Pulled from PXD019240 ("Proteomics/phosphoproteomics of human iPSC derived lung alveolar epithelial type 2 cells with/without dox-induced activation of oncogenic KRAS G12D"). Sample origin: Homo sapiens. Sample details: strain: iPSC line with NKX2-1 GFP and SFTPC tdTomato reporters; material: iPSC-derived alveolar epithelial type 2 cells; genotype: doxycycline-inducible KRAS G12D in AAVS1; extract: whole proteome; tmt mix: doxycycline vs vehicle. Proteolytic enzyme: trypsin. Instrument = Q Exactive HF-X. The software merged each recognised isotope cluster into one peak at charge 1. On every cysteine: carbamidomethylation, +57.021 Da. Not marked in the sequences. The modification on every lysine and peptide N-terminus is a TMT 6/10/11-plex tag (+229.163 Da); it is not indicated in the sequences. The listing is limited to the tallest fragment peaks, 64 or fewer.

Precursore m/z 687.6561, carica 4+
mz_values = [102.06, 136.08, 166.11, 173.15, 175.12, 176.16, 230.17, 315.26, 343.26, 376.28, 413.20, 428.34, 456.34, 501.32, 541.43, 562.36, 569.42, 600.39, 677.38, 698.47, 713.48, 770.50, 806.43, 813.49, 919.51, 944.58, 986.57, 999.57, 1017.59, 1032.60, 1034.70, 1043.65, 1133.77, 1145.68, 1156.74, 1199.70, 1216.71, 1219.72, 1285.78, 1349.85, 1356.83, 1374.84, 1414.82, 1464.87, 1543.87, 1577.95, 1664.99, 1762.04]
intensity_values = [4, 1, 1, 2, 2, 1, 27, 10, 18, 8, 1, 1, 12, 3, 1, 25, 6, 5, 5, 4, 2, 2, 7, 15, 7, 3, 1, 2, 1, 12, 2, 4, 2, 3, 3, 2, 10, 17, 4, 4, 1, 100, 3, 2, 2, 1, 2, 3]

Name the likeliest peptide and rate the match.
LASVLGSEPSLDSEVTSKLK
Certainty: 99%
Other contenders: none

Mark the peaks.
immonium E	102.06
whole tag	230.17
a1	315.26
b1	343.26
y1	376.28
b3	501.32
b4	600.39
b5	713.48
b6	770.50
b8	986.57
y5	1034.70
y6	1133.77
y8	1349.85
y9	1464.87
y10	1577.95
y11	1664.99
y12	1762.04

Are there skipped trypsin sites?
1 missed, following K18.